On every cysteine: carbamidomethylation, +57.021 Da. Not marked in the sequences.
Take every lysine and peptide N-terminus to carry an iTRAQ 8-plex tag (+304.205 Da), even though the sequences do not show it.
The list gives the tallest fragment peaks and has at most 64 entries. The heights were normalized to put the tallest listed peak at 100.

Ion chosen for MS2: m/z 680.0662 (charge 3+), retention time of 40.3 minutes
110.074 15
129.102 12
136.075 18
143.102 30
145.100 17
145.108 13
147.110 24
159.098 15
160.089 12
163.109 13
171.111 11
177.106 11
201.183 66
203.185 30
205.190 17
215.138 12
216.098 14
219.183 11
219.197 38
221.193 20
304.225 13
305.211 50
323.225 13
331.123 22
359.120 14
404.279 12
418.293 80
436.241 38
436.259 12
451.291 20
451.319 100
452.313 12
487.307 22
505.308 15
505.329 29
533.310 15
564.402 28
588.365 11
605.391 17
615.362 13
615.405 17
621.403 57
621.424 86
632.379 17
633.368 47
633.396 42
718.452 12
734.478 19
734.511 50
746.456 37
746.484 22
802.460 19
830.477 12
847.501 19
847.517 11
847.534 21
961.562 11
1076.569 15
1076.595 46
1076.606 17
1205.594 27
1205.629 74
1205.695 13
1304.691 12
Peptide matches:
1) LSQLTNDEVLGLK, almost certain
Formula: C76[13C]14H156N22[15N]2O28 | Mass error: -8.0 ppm | Explained intensity: 44% | Observed mass: 2037.177 Da | Order not fixed by the main ion series: none
Ions assigned:
305.211,intact tag
331.123,int(TND)
359.120,int(NDE)
418.293,b1
451.319,y1
505.329,b2
564.402,y2
605.391,a3
621.424,y3
633.396,b3
734.511,y4
746.484,b4
802.460,y12-NH3^2
847.517,b5
961.562,b6
1076.595,b7
1205.629,b8
1304.691,b9

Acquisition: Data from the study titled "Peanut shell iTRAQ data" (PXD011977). Origin (species): Arachis hypogaea. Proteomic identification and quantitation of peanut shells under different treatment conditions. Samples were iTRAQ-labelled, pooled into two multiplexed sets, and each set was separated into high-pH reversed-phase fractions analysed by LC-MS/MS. Sample details: run type: fraction series; material: shell; extract: high-pH reversed-phase peptide fraction; itraq channels: mixed treatment conditions. The protease used was trypsin. Mass spectrometer used: TripleTOF 5600.